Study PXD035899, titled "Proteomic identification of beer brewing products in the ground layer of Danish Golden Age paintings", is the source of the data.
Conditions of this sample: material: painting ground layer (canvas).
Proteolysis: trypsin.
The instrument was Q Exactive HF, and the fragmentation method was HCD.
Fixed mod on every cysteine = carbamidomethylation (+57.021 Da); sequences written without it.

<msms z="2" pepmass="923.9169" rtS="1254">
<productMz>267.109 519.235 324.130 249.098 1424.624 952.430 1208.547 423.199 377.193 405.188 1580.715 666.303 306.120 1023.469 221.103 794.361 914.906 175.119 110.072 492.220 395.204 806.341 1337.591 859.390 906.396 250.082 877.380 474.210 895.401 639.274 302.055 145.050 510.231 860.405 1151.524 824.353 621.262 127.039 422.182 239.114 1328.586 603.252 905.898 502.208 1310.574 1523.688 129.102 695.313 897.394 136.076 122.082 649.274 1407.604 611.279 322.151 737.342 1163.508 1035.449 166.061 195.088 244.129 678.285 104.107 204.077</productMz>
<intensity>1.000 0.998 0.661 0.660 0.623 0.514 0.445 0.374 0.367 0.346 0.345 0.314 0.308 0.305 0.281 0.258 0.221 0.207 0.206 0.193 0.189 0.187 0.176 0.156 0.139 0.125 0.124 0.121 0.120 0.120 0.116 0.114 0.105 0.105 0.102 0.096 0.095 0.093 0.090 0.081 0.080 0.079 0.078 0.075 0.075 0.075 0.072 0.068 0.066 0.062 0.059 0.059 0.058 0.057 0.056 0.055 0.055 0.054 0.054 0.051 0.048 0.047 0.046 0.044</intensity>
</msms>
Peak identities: y1 (175.119); y3 (422.182); y4 (519.235); y5 (666.303); y6 (737.342); y7 (794.361); y10 (1023.469); y11 (1151.524); y12 (1208.547); y13 (1337.591); y14 (1424.624); y15 (1523.688); y16 (1580.715); y17++ (859.390); b2 (267.109); b3 (324.130); b4 (423.199); b5 (510.231); b6 (639.274); b8 (824.353); b14 (1328.586); y4-NH3 (502.208); y5-NH3 (649.274); b2-H2O (249.098); b3-H2O (306.120); b4-H2O (405.188); b5-H2O (492.220); b6-H2O (621.262); b7-H2O (678.285); b8-H2O (806.341); b9-H2O (877.380); b11-H2O (1035.449); b13-H2O (1163.508); b14-H2O (1310.574); a2 (239.114); a4 (395.204); a6 (611.279); p-H2O++ (914.906); HG internal (195.088); GVS internal (244.129); immonium H (110.072)
Candidate peptides: {"EHGVSEGQAGTGAFPSCR": "high"}
Chemical formula: C75H115N25O28S; Share of listed intensity explained: 77%; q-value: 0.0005; Measured neutral mass: 1845.819 Da; Residues whose order the peaks leave open: A9-T11, S16-C17